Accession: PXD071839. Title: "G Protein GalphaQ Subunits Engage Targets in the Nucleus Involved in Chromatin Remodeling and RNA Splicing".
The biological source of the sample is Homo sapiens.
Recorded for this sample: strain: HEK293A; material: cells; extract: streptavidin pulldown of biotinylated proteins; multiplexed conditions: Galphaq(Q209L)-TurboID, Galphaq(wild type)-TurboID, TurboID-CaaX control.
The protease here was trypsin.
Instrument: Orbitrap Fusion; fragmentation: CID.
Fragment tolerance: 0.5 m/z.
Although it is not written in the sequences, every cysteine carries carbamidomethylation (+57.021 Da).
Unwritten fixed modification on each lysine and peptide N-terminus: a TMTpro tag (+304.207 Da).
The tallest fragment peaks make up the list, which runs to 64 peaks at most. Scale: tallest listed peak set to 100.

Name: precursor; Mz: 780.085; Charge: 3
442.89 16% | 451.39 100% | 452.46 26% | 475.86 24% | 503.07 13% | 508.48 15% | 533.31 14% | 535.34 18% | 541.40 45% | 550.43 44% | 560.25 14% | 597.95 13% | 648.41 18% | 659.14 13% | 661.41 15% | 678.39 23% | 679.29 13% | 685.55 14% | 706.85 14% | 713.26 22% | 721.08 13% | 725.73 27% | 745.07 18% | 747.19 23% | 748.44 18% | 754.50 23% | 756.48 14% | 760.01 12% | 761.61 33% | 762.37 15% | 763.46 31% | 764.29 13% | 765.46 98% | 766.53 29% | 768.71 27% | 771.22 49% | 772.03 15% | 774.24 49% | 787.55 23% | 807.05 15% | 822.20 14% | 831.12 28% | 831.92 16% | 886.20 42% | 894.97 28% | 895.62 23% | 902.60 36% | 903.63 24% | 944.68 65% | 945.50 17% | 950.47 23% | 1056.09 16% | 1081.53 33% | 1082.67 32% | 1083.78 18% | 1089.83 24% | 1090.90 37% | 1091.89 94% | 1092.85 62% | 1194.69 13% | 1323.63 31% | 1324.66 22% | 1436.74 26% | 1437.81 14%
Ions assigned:
y1 451.39
y4 765.46
b13++ 944.68
precursor-H2O+++ 774.24
b6++ 541.40
y2 550.43
b12-H2O++ 886.20
y5 902.60
b6 1081.53
b8 1323.63
y4 isotope 766.53
b11++ 831.12
b9 1436.74
y1 isotope 452.46
b10++ 787.55
y3 678.39
b5 950.47
b8 isotope 1324.66
y3-NH3 661.41
y6++ 508.48
b9 isotope 1437.81
b2 533.31
b7 1194.69
y3 isotope 679.29
b7++ 597.95
Best candidate: VECEQMLEIHSQVK
Reliability: almost certain
Chemical formula: C88[13C]14H170N22[15N]4O31S2
Monoisotopic mass: 2337.2318 Da
Share of listed intensity explained: 48%
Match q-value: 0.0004
Species: Homo sapiens
Observed mass: 2337.233 Da